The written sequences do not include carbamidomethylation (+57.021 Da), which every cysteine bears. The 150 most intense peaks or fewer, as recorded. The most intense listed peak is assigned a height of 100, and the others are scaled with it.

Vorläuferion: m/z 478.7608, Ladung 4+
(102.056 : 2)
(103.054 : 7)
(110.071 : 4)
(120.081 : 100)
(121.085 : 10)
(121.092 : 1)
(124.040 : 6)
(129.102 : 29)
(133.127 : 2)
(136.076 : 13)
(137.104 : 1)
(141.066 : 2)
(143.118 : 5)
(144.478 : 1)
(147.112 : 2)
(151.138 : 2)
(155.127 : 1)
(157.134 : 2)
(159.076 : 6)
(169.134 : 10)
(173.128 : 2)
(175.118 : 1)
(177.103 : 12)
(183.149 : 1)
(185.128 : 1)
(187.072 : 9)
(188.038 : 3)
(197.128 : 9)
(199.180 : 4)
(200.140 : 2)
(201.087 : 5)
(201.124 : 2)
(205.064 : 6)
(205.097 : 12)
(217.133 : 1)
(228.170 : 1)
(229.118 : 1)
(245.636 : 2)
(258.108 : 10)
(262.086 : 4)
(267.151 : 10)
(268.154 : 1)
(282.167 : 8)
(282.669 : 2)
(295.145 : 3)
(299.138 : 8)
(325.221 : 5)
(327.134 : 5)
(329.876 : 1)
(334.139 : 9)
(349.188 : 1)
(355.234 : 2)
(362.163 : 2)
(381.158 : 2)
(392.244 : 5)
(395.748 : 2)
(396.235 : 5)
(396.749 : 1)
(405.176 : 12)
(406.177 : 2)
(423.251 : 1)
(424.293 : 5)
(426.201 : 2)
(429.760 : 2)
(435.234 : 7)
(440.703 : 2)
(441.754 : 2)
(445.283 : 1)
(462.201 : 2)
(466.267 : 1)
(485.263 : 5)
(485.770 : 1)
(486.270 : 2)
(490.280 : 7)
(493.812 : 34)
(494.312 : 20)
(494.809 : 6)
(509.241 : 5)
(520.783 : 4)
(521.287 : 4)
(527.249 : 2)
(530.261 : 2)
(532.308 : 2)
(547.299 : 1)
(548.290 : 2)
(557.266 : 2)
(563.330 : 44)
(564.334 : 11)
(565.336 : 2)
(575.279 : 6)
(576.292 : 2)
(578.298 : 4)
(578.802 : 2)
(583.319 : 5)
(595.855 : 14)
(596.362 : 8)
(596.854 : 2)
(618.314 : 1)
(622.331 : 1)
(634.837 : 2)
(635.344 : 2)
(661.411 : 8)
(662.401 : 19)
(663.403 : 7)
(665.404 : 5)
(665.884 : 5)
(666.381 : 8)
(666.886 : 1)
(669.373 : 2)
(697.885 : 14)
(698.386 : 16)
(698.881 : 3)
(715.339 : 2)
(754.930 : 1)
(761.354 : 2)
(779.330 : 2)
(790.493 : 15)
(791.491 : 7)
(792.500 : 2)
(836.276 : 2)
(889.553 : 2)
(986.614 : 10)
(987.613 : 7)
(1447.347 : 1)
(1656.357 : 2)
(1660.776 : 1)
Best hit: FGEAIGM(+15.99)GFPVKVPYRK - very strong
Chemical formula: C90H138N22O22S
Taxon: Homo sapiens
Observed mass: 1911.014 Da
Matched peaks: imm F at 120.081 | y4 at 563.330 | y8²⁺ at 493.812 | y1-H2O at 129.102 | y8²⁺ 13C at 494.312 | y5 at 662.401 | y12²⁺ 13C at 698.386 | y6 at 790.493 | y12²⁺ at 697.885 | y10²⁺ at 595.855 | imm Y at 136.076 | b2 at 205.097 | a2 at 177.103 | b4 at 405.176 | y4 13C at 564.334 | y8 at 986.614 | int PV-CO at 169.134 | imm F 13C at 121.085 | int GEA at 258.108 | b3 at 334.139 | int GE at 187.072 | int PV at 197.128 | y10²⁺ 13C at 596.362 | y4²⁺ at 282.167 | y12-CH4SO²⁺ 13C at 666.381 | y6 13C at 791.491 | y8 13C at 987.613 | y5 13C at 663.403 | y8²⁺ 13C2 at 494.809 | int GE-CO at 159.076 | b6 at 575.279 | int GM(+15.99) at 205.064 | int PVKV at 424.293 | y12-CH4SO²⁺ at 665.884 | int PVK at 325.221 | int EA at 201.087 | int GM(+15.99)G at 262.086 | y4²⁺ 13C at 282.669 | y7 at 889.553 | int AI-CO at 157.134 | y11²⁺ at 669.373 | imm E at 102.056 | b8 at 779.330 | y6 13C2 at 792.500 | y4 13C2 at 565.336 | y1 at 147.112 | y6²⁺ at 395.748 | b4 13C at 406.177 | b8-CH4SO at 715.339 | b6-H2O at 557.266 | y12-CH4SO²⁺ 13C2 at 666.886 | int AI at 185.128 | int VK at 228.170 | y7²⁺ at 445.283

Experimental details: The sample was prepared from Homo sapiens. Experimental condition: extract: whole proteome; method: triplex SILAC (light/medium/heavy), basic reversed-phase fractionation, Q Exactive; silac mix: light lenalidomide 1 uM, medium lenalidomide 10 uM, heavy DMSO; fraction: 04. The protein sample was treated with trypsin for digestion. The technique used to fragment the peptides was HCD.